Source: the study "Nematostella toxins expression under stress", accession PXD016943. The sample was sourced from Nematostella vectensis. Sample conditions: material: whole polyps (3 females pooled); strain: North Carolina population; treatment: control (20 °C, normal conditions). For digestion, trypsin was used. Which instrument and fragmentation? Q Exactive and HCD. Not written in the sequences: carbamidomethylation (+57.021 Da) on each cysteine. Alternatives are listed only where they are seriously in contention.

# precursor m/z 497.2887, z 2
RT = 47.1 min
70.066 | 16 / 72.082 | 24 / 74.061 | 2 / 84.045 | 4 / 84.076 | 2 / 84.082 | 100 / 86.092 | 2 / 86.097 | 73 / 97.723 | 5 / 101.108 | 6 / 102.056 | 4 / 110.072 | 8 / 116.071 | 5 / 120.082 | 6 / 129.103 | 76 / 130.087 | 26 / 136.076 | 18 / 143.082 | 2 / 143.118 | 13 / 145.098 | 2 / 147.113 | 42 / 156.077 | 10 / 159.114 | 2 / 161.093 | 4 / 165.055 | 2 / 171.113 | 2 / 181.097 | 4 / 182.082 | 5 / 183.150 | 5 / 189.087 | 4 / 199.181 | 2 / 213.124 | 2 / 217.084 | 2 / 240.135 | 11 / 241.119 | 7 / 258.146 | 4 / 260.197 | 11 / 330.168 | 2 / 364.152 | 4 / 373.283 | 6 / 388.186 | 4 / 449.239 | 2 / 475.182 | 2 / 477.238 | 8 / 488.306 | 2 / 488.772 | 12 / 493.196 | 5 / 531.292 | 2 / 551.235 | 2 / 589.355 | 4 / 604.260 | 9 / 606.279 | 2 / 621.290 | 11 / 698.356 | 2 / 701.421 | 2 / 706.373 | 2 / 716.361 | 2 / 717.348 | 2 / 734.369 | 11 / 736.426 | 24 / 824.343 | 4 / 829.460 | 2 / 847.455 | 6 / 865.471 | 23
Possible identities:
1) KEFTDIIK 0.99
Calculated mass: 992.5542 Da
From protein: EF-hand domain-containing protein (NEMVEDRAFT_v1g184228, A7S0P5)
Taxon: Nematostella vectensis
Measured neutral mass: 992.563 Da
Order taken from the database: none
Assigned peaks:
immonium K-NH3 84.082
y(1)-H2O 129.103
immonium L/I 86.097
y(1) 147.113
y(1)-NH3 130.087
y(6) 736.426
y(7) 865.471
precursor-NH3++ 488.772
y(2) 260.197
b(2)-H2O 240.135
b(6) 734.369
b(5) 621.290
b(5)-NH3 604.260
internal FTDI 477.238
b(2)-NH3 241.119
b(7) 847.455
immonium F 120.082
y(3) 373.283
a(1) 101.108
internal EFTD 493.196
internal FTD 364.152
immonium E-H2O 84.045
b(2) 258.146
y(5) 589.355
internal TD-CO 189.087
immonium E 102.056
b(3)-NH3 388.186
immonium T 74.061
b(6)-NH3 717.348
internal TDI 330.168
b(6)-H2O 716.361
internal TD 217.084
y(4) 488.306